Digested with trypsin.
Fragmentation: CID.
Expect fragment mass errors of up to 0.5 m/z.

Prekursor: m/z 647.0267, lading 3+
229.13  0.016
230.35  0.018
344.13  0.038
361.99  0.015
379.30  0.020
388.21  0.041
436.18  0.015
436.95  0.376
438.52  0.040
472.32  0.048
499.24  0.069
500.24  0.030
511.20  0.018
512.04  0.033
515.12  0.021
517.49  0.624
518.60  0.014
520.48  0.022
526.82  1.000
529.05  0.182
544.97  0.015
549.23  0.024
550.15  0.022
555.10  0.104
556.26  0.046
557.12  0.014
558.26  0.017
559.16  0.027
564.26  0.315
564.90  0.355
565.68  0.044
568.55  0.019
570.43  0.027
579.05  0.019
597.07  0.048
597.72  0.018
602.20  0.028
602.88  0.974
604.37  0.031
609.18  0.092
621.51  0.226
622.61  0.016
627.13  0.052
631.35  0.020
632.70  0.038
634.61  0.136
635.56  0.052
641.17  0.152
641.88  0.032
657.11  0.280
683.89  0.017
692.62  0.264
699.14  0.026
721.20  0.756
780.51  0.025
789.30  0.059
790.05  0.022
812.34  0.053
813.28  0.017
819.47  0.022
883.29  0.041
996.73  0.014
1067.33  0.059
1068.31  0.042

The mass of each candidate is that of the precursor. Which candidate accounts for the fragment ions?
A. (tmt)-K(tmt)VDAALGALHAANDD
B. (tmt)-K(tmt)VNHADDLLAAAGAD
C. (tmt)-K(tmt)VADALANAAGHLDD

C; (tmt)-K(tmt)VADALANAAGHLDD.

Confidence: near certain, 99%
Annotated peaks: y3-H2O at 344.13 | b4²⁺ at 436.95 | b5²⁺ at 472.32 | y4 at 499.24 | y4 13C at 500.24 | b12³⁺ at 526.82 | b6²⁺ at 529.05 | b7²⁺ at 564.26 | b14³⁺ at 602.88 | y6-H2O at 609.18 | b8²⁺ at 621.51 | p-H2O³⁺ at 641.17 | b9²⁺ at 657.11 | b10²⁺ at 692.62 | b11²⁺ at 721.20 | b12-H2O²⁺ at 780.51 | y8 at 812.34 | y8 13C at 813.28 | y9 at 883.29